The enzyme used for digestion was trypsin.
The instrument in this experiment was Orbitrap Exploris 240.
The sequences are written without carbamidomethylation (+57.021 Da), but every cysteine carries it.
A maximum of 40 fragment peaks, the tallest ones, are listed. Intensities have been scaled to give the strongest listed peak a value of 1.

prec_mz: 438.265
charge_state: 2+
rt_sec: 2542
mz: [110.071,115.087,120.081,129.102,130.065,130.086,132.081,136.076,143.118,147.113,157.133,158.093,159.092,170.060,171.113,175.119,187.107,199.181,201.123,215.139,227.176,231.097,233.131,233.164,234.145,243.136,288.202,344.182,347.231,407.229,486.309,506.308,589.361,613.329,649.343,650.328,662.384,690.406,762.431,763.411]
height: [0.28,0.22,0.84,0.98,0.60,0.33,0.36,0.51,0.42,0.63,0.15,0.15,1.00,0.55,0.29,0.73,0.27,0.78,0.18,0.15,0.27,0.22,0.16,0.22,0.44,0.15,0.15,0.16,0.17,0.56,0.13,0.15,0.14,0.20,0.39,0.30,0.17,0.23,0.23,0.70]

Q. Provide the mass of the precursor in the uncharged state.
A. In daltons, 874.515, from (m/z − 1.00728) × 2.

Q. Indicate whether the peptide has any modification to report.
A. The answer is no.

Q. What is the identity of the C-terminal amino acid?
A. K, that is, lysine.

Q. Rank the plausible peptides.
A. LLLEPYK (prob. 90%)

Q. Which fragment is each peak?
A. 129.102 y1-H2O | 130.086 y1-NH3 | 136.076 immonium Y | 147.113 y1 | 199.181 a2 | 227.176 b2 | 407.229 y3

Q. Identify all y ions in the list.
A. y1 and y3.

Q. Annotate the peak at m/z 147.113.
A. m/z 147.113, ion y1, the last residue (K), charge 1+.

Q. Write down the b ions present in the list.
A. b2.